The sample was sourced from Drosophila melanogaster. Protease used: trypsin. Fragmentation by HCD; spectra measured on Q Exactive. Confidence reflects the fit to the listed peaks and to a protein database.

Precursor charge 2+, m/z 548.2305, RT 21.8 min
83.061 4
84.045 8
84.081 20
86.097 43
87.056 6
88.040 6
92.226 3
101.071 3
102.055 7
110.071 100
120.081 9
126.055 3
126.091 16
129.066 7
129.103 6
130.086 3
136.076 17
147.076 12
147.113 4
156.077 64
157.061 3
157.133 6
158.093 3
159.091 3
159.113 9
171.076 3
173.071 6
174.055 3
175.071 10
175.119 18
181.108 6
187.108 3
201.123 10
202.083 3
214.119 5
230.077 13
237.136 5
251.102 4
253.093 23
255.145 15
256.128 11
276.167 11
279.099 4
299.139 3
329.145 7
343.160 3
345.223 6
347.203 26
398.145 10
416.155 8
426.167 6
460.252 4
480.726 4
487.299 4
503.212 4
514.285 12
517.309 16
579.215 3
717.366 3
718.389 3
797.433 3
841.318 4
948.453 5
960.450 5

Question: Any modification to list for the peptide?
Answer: The answer is no.

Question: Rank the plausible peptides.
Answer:
  HDYYFDVH, probability 95%

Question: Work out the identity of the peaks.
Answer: 156.077 = y1 +H, 255.145 = y2 +V, 253.093 = b2 +HD, 416.155 = b3 +Y, 579.215 = b4 +Y, 841.318 = b6 +FD, 237.136 = y2-H2O, 398.145 = b3-H2O, 426.167 = YFD internal, 88.040 = immonium D, 110.071 = immonium H, 120.081 = immonium F, 136.076 = immonium Y

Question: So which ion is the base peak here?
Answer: What appears at m/z 110.071 is immonium H, namely the immonium ion of histidine.

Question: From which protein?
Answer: Larval serum protein 2 (Lsp2, Q24388), residues 675 to 682.